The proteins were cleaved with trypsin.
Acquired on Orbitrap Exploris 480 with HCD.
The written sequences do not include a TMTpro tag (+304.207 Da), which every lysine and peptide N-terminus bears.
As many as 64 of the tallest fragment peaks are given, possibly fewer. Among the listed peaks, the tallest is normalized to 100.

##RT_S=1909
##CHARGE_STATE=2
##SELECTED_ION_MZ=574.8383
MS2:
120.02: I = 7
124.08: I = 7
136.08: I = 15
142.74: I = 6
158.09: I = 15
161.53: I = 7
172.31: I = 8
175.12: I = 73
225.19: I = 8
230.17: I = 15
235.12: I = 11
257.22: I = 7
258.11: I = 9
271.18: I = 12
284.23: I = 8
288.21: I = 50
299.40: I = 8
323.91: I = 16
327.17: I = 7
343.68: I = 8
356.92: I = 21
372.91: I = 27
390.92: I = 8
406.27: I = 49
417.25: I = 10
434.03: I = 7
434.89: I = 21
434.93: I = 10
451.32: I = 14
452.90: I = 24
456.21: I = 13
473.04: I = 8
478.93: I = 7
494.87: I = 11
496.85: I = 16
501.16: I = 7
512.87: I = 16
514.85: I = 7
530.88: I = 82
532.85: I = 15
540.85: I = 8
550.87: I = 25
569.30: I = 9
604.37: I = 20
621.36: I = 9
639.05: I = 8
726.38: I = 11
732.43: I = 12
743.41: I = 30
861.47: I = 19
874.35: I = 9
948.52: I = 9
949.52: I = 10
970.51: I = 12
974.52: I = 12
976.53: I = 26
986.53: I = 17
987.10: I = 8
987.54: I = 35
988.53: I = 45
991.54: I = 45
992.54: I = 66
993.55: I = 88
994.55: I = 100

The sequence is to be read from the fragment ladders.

The precursor is at m/z 574.8383, its charge is 2+, and its neutral mass is 1147.662 Da.

In the y series, reading runs from the C-terminus and begins at water plus a proton (19.018):
y1 175.12: +156.10 = R
y2 288.21: +113.09 = L/I
y3 417.25: +129.04 = E
y(n) 743.41: +326.16 = residues left unassigned
How far from the last y ion to MH+? 405.26 = T with the terminal +304.21

The b-ion series, read from the N-terminus, with a start of 1.007 (one proton):
b1 406.27: +405.26 = T with the terminal +304.21
b3 604.37: +198.10 = a gap consistent with P + T
b4 732.43: +128.06 = Q
b5 861.47: +129.04 = E
Whole peptide (MH+, less water) minus the last b ion: 269.19 = a gap consistent with L/I + R

These singly charged ions give only part of the sequence: T<gap 198.10>QELR. Read L as L or I.

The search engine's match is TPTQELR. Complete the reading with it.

PT accounts for the 198.10 gap (calc. 198.100).
Total: 1147.652 Da calculated, 1147.662 Da from the precursor.

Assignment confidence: 95%
Assignments: 175.12 = y1, 288.21 = y2, 417.25 = y3, 743.41 = y6, 406.27 = b1, 604.37 = b3, 732.43 = b4, 861.47 = b5, 158.09 = y1-NH3, 271.18 = y2-NH3, 726.38 = y6-NH3, 327.17 = internal PTQ, 456.21 = internal PTQE, 569.30 = internal PTQEL